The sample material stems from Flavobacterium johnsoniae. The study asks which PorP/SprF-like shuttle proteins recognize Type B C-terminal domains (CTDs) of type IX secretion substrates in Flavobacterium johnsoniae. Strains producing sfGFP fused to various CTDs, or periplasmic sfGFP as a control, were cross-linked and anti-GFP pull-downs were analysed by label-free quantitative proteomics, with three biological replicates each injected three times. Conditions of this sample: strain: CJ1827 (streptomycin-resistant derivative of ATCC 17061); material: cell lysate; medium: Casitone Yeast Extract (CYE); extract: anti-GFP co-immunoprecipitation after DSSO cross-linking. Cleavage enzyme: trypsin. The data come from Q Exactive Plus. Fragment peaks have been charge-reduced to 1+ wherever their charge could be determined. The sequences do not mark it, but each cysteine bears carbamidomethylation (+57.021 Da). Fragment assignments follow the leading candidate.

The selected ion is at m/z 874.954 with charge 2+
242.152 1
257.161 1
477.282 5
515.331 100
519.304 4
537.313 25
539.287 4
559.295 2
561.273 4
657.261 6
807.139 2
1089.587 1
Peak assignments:
- internal QL, 242.152
- y4, 515.331
Interpretation: LFLIDCGEGTQVQLR
P(correct): 60%
Not ruled out: -